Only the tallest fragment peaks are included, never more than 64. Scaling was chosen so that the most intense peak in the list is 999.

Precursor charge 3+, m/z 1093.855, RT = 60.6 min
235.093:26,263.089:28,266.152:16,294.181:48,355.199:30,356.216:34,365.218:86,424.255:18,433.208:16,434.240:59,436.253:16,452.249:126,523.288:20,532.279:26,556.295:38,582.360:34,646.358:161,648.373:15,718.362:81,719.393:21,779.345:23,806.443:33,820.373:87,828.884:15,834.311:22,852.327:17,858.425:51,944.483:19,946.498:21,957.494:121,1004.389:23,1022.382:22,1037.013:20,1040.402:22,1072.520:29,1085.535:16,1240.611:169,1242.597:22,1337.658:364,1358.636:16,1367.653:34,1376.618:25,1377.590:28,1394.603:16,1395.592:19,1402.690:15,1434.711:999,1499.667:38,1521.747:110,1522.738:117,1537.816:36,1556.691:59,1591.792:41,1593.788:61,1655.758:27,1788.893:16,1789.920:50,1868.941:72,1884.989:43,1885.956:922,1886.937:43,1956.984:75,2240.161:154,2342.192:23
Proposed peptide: MMSQSSEASTPSVAPPVASPPPADVSTNPFHR, 90%
Molecular formula: C140H219N39O48S2; Calculated monoisotopic mass: 3278.5336 Da; Matched intensity: 74%; Cleavages seen: 14 of 31; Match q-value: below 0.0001; Neutral mass: 3278.543 Da
Marked peaks: 235.09 a2, 263.09 b2, 266.15 internal APP, 294.18 internal PPV, 355.20 internal PSVA, 365.22 internal VAPP, 452.25 internal PSVAP, 556.30 y4, 834.31 b8-H2O, 852.33 b8, 858.43 y7, 957.49 y8, 1022.38 b10-H2O, 1040.40 b10, 1072.52 y9, 1240.61 y11, 1337.66 y12, 1377.59 b14-NH3, 1394.60 b14, 1434.71 y13, 1521.75 y14, 1522.74 y14 13C, 1788.89 y17, 1868.94 y18-NH3, 1885.96 y18, 1956.98 y19, 2240.16 y22

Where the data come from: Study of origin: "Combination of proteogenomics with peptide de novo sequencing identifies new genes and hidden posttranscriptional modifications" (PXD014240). The origin of the sample is Sordaria macrospora. Sample conditions: strain: R19027 (wild type); genotype: wild type; genome: PRJNA391581; material: mycelium; time: 7 days; medium: BMM liquid medium; method: trypsin digestion, pH 8. Digest: trypsin.